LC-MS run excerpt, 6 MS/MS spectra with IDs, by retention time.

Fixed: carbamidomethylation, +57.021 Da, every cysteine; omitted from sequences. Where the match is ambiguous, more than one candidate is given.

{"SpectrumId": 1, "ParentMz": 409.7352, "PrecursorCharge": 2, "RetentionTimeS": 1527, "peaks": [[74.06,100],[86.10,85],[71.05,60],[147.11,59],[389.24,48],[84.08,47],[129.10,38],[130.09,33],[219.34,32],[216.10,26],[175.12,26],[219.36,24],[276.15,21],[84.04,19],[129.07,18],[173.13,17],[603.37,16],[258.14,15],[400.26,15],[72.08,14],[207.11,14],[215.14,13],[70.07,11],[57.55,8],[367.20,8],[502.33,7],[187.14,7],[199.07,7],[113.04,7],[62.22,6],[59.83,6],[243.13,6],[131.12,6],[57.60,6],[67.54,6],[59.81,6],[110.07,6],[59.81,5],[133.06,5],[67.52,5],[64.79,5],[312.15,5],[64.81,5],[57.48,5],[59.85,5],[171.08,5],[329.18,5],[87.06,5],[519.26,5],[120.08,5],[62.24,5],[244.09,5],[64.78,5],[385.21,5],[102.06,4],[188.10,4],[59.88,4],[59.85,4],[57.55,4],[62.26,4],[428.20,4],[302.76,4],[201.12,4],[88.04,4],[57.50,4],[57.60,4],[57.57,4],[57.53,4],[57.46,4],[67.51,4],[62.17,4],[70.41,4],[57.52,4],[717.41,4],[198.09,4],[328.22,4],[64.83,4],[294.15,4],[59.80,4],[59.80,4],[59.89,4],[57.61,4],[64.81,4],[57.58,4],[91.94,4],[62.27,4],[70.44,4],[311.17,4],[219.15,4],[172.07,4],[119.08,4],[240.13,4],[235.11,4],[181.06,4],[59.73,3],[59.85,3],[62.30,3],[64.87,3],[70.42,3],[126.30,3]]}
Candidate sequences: {"TNTILEK": "very strong"}
Calculated monoisotopic mass: 817.4545 Da
Stretches of unproven order: none
What each peak is: 74.06 a1, 86.10 imm L/I, 147.11 y1, 389.24 y3, 84.08 imm K-NH3, 129.10 y1-H2O, 130.09 y1-NH3, 216.10 b2, 276.15 y2, 84.04 imm E-H2O, 603.37 y5, 258.14 y2-H2O, 502.33 y4, 199.07 b2-NH3, 329.18 internal-NTI, 87.06 imm N, 102.06 imm E, 188.10 a2, 717.41 y6, 198.09 b2-H2O

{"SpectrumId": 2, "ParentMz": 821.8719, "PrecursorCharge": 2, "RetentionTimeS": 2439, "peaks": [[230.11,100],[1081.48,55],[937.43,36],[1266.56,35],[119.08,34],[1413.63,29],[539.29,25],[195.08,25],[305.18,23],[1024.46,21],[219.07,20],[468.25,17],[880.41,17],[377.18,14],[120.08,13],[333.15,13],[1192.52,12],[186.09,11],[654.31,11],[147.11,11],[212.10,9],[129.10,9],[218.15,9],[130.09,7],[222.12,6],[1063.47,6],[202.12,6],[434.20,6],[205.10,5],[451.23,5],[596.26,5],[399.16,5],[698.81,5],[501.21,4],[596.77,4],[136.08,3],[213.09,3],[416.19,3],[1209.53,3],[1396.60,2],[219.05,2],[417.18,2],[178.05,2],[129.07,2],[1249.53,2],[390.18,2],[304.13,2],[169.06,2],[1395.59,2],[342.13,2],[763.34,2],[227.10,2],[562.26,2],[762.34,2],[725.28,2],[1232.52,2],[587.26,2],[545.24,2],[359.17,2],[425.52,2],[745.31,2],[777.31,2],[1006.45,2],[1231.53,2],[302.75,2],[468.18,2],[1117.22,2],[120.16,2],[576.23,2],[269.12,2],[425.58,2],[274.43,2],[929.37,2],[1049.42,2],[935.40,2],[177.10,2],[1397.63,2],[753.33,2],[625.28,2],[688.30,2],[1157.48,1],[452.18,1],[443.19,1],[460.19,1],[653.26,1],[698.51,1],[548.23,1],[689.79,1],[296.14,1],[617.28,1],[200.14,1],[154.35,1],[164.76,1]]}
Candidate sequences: {"TQFGQGSGPEDAYSAK": "very strong"}
Calculated monoisotopic mass: 1641.7271 Da
Stretches of unproven order: T1-Q2, P9-E10
What each peak is: 230.11 b2, 1081.48 y11, 937.43 y9, 1266.56 y13, 1413.63 y14, 539.29 y5, 305.18 y3, 1024.46 y10, 468.25 y4, 880.41 y8, 377.18 b3, 120.08 imm F, 333.15 internal-QFG, 1192.52 y12-NH3, 186.09 internal-GQ, 654.31 y6, 147.11 y1, 212.10 b2-H2O, 129.10 y1-H2O, 218.15 y2, 130.09 y1-NH3, 1063.47 y11-H2O, 202.12 a2, 434.20 b4, 205.10 internal-FG, 698.81 y14-NH3++, 136.08 imm Y, 213.09 b2-NH3, 416.19 b4-H2O, 1209.53 y12, 1396.60 y14-NH3, 417.18 b4-NH3, 1249.53 y13-NH3, 390.18 internal-FGQG, 763.34 b8, 227.10 internal-PE, 562.26 b5, 762.34 y15-H2O++, 545.24 b5-NH3, 359.17 b3-H2O, 1006.45 y10-H2O, 576.23 internal-PEDAY, 177.10 internal-FG-CO, 625.28 y13-NH3++, 688.30 b7-H2O, 1157.48 b12-H2O, 200.14 y2-H2O

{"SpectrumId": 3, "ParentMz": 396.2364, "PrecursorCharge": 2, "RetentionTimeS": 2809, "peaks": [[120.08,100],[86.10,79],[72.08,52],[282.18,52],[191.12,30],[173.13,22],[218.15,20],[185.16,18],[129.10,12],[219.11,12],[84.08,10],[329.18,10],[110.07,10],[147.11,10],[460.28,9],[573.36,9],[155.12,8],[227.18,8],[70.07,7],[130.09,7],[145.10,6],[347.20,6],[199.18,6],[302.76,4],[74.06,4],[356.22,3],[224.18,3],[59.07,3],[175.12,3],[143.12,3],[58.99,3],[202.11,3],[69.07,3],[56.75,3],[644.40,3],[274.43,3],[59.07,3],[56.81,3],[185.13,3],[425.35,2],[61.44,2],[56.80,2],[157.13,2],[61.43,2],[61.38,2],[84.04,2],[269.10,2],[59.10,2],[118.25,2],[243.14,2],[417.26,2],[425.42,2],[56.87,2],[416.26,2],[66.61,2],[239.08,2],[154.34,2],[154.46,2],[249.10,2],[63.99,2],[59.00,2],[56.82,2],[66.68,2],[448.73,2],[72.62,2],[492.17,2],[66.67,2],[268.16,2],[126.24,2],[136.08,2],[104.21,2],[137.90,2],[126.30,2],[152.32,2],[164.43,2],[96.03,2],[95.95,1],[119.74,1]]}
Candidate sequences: {"FALLEAK": "very strong"}
Calculated monoisotopic mass: 790.4589 Da
Stretches of unproven order: none
What each peak is: 120.08 imm F, 86.10 imm L/I, 191.12 a2, 218.15 y2, 129.10 y1-H2O, 219.11 b2, 84.08 imm K-NH3, 329.18 y3-H2O, 147.11 y1, 460.28 y4, 573.36 y5, 227.18 internal-LL, 130.09 y1-NH3, 347.20 y3, 199.18 internal-LL-CO, 356.22 internal-LLE, 644.40 y6, 185.13 internal-AL, 157.13 internal-AL-CO, 84.04 imm E-H2O, 243.14 internal-LE

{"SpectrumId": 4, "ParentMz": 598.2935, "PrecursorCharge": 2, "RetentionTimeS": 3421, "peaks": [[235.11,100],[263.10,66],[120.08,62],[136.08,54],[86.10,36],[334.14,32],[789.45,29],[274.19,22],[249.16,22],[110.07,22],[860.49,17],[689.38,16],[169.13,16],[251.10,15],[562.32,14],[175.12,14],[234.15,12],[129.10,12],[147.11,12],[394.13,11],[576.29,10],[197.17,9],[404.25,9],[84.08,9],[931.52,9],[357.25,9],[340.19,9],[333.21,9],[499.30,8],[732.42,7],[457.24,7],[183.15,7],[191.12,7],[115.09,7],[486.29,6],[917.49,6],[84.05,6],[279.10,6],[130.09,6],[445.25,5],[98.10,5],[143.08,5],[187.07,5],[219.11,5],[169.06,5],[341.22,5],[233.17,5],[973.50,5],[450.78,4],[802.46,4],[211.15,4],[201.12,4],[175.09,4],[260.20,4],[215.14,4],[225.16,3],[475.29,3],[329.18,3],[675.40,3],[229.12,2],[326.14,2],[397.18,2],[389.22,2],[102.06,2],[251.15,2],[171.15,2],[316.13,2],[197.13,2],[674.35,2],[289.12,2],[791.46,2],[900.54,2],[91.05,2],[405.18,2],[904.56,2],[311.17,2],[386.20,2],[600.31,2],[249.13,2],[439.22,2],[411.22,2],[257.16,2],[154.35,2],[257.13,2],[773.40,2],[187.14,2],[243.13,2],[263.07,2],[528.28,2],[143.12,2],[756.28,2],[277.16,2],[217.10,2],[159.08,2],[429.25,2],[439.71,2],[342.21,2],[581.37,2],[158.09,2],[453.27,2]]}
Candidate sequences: {"DYDILMGNVR": "very strong"}
Calculated monoisotopic mass: 1194.5703 Da
Stretches of unproven order: D1-Y2, G7-N8
What each peak is: 136.08 imm Y, 86.10 imm L/I, 274.19 y2, 689.38 y6, 251.10 a2, 175.12 y1, 394.13 b3, 576.29 y5, 917.49 y8, 279.10 b2, 445.25 y4, 802.46 y7, 257.16 y2-NH3, 158.09 y1-NH3
Looks chimeric with: DFAAGGISAAVSK (2+, m/z 597.31): 147.11 y1, 234.15 y2, 263.10 b2, 333.21 y3, 334.14 b3, 404.25 y4, 405.18 b4, 475.29 y5, 562.32 y6, 675.40 y7, 732.42 y8, 789.45 y9, 860.49 y10, 931.52 y11

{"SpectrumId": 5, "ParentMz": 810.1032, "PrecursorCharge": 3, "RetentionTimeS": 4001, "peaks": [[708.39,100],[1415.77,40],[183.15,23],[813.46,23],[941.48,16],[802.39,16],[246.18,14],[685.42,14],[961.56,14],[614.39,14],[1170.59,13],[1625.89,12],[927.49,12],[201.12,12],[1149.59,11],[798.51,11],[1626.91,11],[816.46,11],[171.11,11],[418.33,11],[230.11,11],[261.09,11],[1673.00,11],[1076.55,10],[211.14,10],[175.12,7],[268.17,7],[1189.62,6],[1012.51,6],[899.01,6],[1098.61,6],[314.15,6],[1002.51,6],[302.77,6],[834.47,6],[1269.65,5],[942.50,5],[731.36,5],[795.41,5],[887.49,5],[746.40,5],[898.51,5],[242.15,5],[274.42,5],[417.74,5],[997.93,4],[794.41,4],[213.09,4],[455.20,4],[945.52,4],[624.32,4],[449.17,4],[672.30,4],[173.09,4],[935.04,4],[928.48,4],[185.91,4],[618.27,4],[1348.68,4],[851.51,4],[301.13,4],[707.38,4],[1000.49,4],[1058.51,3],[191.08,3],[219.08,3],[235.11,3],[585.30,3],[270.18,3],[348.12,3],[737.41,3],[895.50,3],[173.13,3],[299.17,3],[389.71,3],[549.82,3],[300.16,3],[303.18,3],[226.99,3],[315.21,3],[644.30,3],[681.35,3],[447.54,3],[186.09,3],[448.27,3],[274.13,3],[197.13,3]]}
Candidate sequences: {"ISMETAGLPIPGYHYIAPSAIVK": "strong"}
Calculated monoisotopic mass: 2427.2872 Da
Stretches of unproven order: I1-S2, M3-A6, G7-L8, P9-I10, P11-Y13, H14-Y15, P18-I21, V22-K23
What each peak is: 708.39 y13++, 1415.77 y13, 183.15 internal-LP-CO, 813.46 y15++, 246.18 y2, 685.42 y7, 614.39 y6, 201.12 b2, 1149.59 b12-H2O, 798.51 y8, 171.11 internal-GL, 230.11 internal-TAG, 261.09 internal-ME, 211.14 internal-LP, 268.17 internal-GLP, 899.01 y17++ isotope, 314.15 b3-H2O, 898.51 y17++, 242.15 internal-AGL, 455.20 internal-PGYH, 449.17 internal-SMET, 672.30 b7-H2O, 173.09 internal-TA, 618.27 internal-PGYHY, 301.13 internal-YH, 191.08 internal-SM-CO, 219.08 internal-SM, 348.12 internal-SME, 173.13 a2, 549.82 y10++

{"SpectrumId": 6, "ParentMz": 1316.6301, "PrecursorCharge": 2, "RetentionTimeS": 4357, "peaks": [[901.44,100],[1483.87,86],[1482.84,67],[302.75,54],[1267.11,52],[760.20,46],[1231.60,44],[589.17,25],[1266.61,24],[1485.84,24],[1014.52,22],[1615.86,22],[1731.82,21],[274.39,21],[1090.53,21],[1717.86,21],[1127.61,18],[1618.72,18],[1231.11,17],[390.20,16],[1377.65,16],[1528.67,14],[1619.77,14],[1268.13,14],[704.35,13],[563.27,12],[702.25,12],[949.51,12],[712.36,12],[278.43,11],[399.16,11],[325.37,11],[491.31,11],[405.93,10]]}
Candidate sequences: {"[Acetyl]-SDNDDIVNPNEHLIIPDWINEK": "strong"}
Calculated monoisotopic mass: 2631.2453 Da
Stretches of unproven order: S1-D5, V7-N8, P9-L13, P16-I19, N20-K22
What each peak is: 901.44 y7, 589.17 b5, 1014.52 y8, 1731.82 b15, 1717.86 y14, 1127.61 y9, 1618.72 b14, 390.20 y3, 702.25 b6

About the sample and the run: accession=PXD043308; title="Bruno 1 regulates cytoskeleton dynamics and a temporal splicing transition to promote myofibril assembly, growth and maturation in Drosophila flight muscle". Species: Drosophila melanogaster. Sample details: material: flight muscle. Digestion was done with trypsin. Measured on Q Exactive HF (HCD).